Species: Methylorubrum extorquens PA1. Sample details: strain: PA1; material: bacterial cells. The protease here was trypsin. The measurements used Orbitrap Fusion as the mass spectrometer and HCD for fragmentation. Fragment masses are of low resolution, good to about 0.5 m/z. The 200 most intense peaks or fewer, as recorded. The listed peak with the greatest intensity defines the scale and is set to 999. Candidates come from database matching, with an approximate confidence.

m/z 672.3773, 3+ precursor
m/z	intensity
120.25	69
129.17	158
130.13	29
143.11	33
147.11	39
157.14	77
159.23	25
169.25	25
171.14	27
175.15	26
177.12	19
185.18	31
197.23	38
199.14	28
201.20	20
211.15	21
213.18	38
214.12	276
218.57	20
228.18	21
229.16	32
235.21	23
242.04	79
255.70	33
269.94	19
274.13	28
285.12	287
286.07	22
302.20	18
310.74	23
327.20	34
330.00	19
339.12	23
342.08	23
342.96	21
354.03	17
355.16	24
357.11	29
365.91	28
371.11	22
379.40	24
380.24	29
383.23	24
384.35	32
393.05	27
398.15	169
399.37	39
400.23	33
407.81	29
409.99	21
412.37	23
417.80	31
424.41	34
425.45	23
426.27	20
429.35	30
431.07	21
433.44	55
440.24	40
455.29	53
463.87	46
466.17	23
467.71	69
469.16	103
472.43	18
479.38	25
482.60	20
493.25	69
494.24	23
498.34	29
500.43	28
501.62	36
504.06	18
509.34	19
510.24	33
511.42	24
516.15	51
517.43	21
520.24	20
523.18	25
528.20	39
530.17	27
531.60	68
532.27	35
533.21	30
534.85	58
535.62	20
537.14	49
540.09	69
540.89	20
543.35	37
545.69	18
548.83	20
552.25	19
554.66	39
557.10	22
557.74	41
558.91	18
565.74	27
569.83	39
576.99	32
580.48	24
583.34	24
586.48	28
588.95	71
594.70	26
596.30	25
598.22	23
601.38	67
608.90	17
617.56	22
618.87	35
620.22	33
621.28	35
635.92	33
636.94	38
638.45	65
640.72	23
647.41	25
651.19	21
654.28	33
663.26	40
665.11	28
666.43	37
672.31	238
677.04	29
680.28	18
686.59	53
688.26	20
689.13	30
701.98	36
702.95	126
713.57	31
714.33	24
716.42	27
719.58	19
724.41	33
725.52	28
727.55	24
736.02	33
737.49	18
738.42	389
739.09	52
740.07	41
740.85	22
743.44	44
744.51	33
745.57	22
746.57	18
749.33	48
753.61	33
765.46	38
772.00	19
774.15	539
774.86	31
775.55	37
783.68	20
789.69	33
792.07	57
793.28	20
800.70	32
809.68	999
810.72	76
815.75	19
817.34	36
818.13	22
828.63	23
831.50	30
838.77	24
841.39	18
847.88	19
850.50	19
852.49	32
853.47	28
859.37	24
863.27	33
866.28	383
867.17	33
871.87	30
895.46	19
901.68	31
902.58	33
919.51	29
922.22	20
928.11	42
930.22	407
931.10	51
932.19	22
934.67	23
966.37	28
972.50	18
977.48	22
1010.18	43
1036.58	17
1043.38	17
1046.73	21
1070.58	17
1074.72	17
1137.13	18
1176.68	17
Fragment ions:
y1: 175.15
y12²⁺: 702.95
y13²⁺: 738.42
y14²⁺: 774.15
y15²⁺: 809.68
y16²⁺: 866.28
y18²⁺: 930.22
b2: 214.12
b3: 285.12
b4: 398.15
b5: 469.16
a1: 129.17
Proposed peptides: {"(+43.01)-LGALAAAEVIEHIGARPQR": 0.85}
PTMs: carbamylation on the N-terminus | Elemental formula: C87H147N29O26 | Error: +1.4 ppm | Intensity explained: 39% | Cleavages seen: 8 of 18 | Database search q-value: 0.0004 | Measured neutral mass: 2014.110 Da